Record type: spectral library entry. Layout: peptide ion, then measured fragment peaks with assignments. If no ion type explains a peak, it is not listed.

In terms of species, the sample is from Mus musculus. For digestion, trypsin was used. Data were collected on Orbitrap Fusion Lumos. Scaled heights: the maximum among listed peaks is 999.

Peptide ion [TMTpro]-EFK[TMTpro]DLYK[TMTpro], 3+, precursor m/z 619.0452
102.055	185 imm(E)
120.082	186 imm(F)
136.077	151 imm(Y)
305.216	682 cleaved tag
406.265	180 a1+
434.256	575 b1+
451.322	999 y1+
564.832	498 b4++
581.323	175 b2+
614.388	462 y2+
621.380	162 b5++
695.411	139 internal FK[TMTpro]D
711.431	116 y6++
727.470	535 y3+
824.476	175 y4-H2O+
825.467	111 y4-NH3+
842.500	259 y4+
Confidence: 99%

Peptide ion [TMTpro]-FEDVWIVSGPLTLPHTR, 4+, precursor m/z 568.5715
102.056	51 imm(E)
110.072	58 imm(H)
120.081	999 imm(F)
159.092	406 imm(W)
175.120	67 y1+
187.109	111 internal VS
235.121	106 internal PH
245.078	66 internal ED
255.644	75 y4++
272.177	182 internal WI-CO
276.168	40 y2+
286.156	53 internal VW
300.171	31 internal WI
401.184	55 internal DVW
413.230	46 y3+
493.255	71 y4-NH3+
510.281	376 y4+
623.366	77 y5+
724.413	111 y6+
767.426	33 a4+
795.428	97 b4+
837.505	38 y7+
934.557	30 y8+
991.576	52 y9+
1159.668	50 y11-H2O+
Confidence: 99%

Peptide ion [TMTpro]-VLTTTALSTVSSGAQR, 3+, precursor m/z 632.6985
101.071	111 imm(Q)
112.088	197 imm(R-NH3)
175.120	392 y1+
305.216	139 cleaved tag
404.285	575 b1+
431.239	170 y4+
517.368	719 b2+
518.265	215 y5+
600.407	174 b3-H2O+
605.304	999 y6+
618.424	572 b3+
701.459	298 b4-H2O+
704.370	557 y7+
719.465	215 b4+
802.503	451 b5-H2O+
805.424	464 y8+
820.514	290 b5+
873.542	220 b6-H2O+
891.555	460 b6+
892.447	657 y9+
1004.640	155 b7+
1005.534	169 y10+
Confidence: 99%

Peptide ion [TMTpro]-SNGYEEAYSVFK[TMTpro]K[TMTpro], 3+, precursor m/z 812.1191
102.056	254 imm(E)
136.077	449 imm(Y)
305.216	665 cleaved tag
392.247	242 b1+
451.322	999 y1+
506.290	207 b2+
563.315	345 b3+
698.388	237 a4+
726.373	437 b4+
790.482	94 y8++
855.413	449 b5+
883.636	172 y2+
984.467	400 b6+
1030.701	267 y3+
1055.488	461 b7+
1305.612	153 b9+
1379.882	149 y6+
Confidence: 99%